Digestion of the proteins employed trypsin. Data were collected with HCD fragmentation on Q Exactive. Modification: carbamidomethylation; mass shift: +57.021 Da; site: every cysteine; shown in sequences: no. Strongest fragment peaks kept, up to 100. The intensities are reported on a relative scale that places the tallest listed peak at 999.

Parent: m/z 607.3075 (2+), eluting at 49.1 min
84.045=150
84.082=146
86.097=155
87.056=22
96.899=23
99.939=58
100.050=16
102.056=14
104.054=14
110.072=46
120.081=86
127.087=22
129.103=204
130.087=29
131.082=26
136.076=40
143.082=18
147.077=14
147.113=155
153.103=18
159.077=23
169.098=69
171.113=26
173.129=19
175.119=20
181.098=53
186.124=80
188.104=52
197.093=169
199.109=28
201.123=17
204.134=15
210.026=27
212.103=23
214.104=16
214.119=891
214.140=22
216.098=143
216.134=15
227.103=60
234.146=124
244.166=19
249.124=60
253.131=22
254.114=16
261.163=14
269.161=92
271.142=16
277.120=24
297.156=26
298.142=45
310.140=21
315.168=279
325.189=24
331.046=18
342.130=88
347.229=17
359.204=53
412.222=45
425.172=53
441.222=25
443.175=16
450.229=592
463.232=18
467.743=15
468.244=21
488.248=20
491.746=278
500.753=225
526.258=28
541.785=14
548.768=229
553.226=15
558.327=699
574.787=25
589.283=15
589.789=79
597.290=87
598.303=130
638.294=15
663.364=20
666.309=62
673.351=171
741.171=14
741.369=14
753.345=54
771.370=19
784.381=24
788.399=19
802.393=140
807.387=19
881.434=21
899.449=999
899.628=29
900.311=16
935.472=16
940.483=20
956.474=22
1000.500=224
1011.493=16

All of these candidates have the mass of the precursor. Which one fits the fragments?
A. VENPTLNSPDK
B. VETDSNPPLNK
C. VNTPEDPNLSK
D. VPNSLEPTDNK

C (VNTPEDPNLSK). The counts of b and y ions that match are 2 for A, 1 for B, 14 for C and 1 for D.

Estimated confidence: 99%
Peak annotations:
147.113 → y1
234.146 → y2
347.229 → y3
558.327 → y5
673.351 → y6
802.393 → y7
899.449 → y8
450.229 → y8++
1000.500 → y9
500.753 → y9++
214.119 → b2
315.168 → b3
412.222 → b4
753.345 → b7
129.103 → y1-H2O
130.087 → y1-NH3
216.134 → y2-H2O
784.381 → y7-H2O
881.434 → y8-H2O
441.222 → y8-H2O++
491.746 → y9-H2O++
548.768 → y10-H2O++
197.093 → b2-NH3
297.156 → b3-H2O
298.142 → b3-NH3
186.124 → a2
598.303 → precursor-H2O++
171.113 → int. TP-CO
173.129 → int. LS-CO
181.098 → int. TP-H2O
188.104 → int. NT-CO
199.109 → int. TP
201.123 → int. LS
212.103 → int. PN
216.098 → int. NT
227.103 → int. PE
325.189 → int. PNL
342.130 → int. PED
443.175 → int. TPED
553.226 → int. PEDPN
666.309 → int. PEDPNL
84.045 → imm E-H2O
84.082 → imm K-NH3
86.097 → imm L/I
87.056 → imm N
102.056 → imm E